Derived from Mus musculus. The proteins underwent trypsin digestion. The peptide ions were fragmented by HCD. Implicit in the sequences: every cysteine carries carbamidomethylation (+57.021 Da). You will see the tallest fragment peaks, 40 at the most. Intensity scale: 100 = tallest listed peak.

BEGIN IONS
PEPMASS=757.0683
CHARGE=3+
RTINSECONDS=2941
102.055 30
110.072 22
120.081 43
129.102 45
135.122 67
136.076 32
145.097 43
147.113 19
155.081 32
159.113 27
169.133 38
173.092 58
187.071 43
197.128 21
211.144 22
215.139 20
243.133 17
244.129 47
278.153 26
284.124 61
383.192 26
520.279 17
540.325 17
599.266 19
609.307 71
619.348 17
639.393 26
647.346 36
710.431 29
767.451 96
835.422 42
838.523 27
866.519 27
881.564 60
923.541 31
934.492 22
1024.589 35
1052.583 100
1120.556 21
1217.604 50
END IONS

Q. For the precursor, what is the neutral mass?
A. 2268.183 Da, the result of (m/z minus 1.00728) times 3.

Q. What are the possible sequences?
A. {"VRAVNVAGVGEPGEVTDVIEMK": "99%"}

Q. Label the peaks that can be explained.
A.
| m/z | ion |
|---|---|
| 147.113 | y1 |
| 278.153 | y2 |
| 520.279 | y4 |
| 619.348 | y5 |
| 835.422 | y7 |
| 934.492 | y8 |
| 1120.556 | y10 |
| 1217.604 | y11 |
| 609.307 | y11 2+ |
| 540.325 | b5 |
| 639.393 | b6 |
| 710.431 | b7 |
| 767.451 | b8 |
| 866.519 | b9 |
| 923.541 | b10 |
| 1052.583 | b11 |
| 129.102 | y1-H2O |
| 120.081 | b2-NH3 2+ |
| 838.523 | a9 |
| 1024.589 | a11 |
| 155.081 | int PG |
| 187.071 | int GE |
| 215.139 | int IE-CO |
| 243.133 | int IE |
| 284.124 | int GEP |
| 383.192 | int VGEP |
| 599.266 | int PGEVTD |
| 102.055 | imm(E) |

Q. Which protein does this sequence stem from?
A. Titin (Ttn, A2ASS6), residues 18284 to 18305.

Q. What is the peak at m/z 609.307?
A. m/z 609.307 is due to y11 2+, that is, the last 11 residues (PGEVTDVIEMK), charge 2+.

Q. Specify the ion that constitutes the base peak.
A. Ion b11 is the peak at m/z 1052.583: the first 11 residues (VRAVNVAGVGE), charge 1+.

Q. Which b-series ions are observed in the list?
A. b5, b6, b7, b8, b9, b10 and b11.